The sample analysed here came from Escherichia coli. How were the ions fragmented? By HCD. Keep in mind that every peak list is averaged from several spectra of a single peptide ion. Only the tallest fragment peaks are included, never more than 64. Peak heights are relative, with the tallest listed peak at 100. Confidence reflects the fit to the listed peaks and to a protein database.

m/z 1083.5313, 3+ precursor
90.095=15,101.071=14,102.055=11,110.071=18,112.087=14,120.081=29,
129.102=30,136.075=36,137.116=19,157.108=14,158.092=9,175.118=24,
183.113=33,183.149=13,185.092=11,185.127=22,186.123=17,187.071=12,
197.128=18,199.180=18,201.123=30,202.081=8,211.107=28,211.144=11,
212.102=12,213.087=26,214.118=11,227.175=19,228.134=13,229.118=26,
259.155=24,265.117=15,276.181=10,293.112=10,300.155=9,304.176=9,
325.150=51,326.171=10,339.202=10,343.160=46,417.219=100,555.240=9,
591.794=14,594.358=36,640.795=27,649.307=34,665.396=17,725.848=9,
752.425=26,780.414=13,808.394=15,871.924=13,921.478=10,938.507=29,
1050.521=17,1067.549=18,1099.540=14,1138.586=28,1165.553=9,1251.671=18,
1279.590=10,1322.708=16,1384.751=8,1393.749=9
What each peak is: 175.118 y1+, 417.219 y4+, 808.394 y7+, 921.478 y8+, 1050.521 y9+, 1165.553 y10+, 1279.590 y11+, 304.176 b2+, 780.414 b6+, 1067.549 b8+, 591.794 b9++, 649.307 b10++, 157.108 y1-H2O+, 158.092 y1-NH3+, 640.795 b10-NH3++, 725.848 b12-NH3++, 276.181 a2+, 752.425 a6+, 343.160 int IND, 101.071 imm Q, 102.055 imm E, 110.071 imm H, 112.087 imm R-NH3, 120.081 imm F, 136.075 imm Y
Putative peptide: RFPLHEMRDDVAF(deam)QIINDELYLDGNAR - 99%
Monoisotopic mass: 3247.5720 Da; Intensity explained: 43%; Residues the ladder does not order: R1-F2, P3-E6, M7-R8, V11-I16, Y21-D23, G24-A26